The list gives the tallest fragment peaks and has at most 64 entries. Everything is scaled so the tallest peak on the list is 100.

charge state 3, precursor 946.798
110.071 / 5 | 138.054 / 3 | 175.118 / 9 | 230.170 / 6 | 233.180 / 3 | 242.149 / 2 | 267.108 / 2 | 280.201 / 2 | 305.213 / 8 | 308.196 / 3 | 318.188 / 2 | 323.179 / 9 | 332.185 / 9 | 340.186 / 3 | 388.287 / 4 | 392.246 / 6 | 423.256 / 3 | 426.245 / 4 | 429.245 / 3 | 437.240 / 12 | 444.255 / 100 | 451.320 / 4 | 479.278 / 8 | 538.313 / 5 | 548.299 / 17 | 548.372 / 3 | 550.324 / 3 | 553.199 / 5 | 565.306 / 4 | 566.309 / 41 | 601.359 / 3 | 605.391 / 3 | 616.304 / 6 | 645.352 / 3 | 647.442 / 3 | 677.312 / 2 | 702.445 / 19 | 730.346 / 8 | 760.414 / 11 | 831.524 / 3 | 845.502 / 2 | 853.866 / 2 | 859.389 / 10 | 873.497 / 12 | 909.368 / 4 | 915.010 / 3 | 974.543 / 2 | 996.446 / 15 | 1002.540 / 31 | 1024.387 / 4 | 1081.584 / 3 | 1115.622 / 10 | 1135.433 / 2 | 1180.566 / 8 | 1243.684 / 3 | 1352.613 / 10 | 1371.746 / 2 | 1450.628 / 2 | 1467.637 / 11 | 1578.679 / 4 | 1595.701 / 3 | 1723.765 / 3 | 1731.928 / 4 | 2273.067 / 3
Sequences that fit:
- (+304.21)-SSSPPIEIQQN(+0.98)GDALHENGDPATR (0.99)
Intensity explained: 78%
Backbone bonds with an ion: 17 of 23
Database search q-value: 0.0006
Source protein: NEDD4-like E3 ubiquitin-protein ligase WWP1 (Wwp1, Q8BZZ3)
Residues: 153-176
Measured neutral mass: 2837.372 Da
Stretches of unproven order: G12-D13, A14-L15, G19-D20, P21-T23
Peak identities: 110.071 imm. H; 175.118 y1+; 242.149 internal IQ; 267.108 internal HE; 305.213 intact tag; 308.196 internal PPI; 340.186 internal PIE; 392.246 b1+; 426.245 y4-H2O+; 437.240 internal PPIE; 444.255 y4+; 479.278 b2+; 538.313 a3+; 548.299 b3-H2O+; 550.324 internal PPIEI; 566.309 b3+; 616.304 y6+; 645.352 b4-H2O+; 730.346 y7+; 760.414 b5+; 845.502 a6+; 853.866 y16-NH3++; 859.389 y8+; 873.497 b6+; 974.543 a7+; 996.446 y9+; 1002.540 b7+; 1115.622 b8+; 1180.566 y11+; 1243.684 b9+; 1352.613 y13+; 1371.746 b10+; 1450.628 y14-NH3+; 1467.637 y14+; 1578.679 y15-NH3+; 1595.701 y15+; 1723.765 y16+; 2273.067 y21+

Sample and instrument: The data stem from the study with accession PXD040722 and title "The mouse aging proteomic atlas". Species: Mus musculus. The sample: strain: C57BL/6J; genotype: wild type; mixed in run: ages 6, 15, 24 and 30 months. Peptides were produced with trypsin as the protease. Measurements were performed with Orbitrap Fusion Lumos as the instrument.